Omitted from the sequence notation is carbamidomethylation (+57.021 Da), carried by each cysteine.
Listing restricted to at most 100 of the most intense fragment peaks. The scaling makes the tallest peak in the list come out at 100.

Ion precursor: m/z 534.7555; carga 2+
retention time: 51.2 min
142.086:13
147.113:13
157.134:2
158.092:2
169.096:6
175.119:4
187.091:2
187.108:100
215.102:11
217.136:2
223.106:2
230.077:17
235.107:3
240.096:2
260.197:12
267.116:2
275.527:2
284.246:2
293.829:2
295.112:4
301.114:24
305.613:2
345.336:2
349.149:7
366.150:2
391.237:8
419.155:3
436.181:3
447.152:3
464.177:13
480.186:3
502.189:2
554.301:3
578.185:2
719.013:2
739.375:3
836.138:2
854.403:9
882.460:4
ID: DVDNAYMIK [high]
Modified residues: none
Chemical formula: C46H73N11O16S
Calculated monoisotopic mass: 1067.4957 Da
Matched intensity: 78%
Backbone bonds with an ion: 6 of 8
Species: Homo sapiens
Neutral mass: 1067.496 Da
Stretches of unproven order: D1-V2, N4-A5
Explained peaks:
mz,ion
147.113,y_1
187.108,a_2
215.102,b_2
230.077,int(DN)
235.107,int(AY)
260.197,y_2
267.116,int(YM-CO)
295.112,int(YM)
301.114,int(DNA)
349.149,int(NAY)
366.150,int(AYM)
391.237,y_3
464.177,int(DNAY)
554.301,y_4
739.375,y_6
854.403,y_7

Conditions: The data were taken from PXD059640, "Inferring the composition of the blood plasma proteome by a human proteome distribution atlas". Organism: Homo sapiens. The study builds a proteome atlas of 18 human organs and 8 abundant blood cell types to infer which organs and cells contribute proteins to blood plasma, and applies organ-enriched protein panels to plasma from patient cohorts such as sepsis, pancreatitis and myocardial injury. These runs are gel-slice fractions of an erythrocyte lysate from a healthy donor. Protease for the digest: trypsin. Which instrument and fragmentation? Q Exactive and HCD.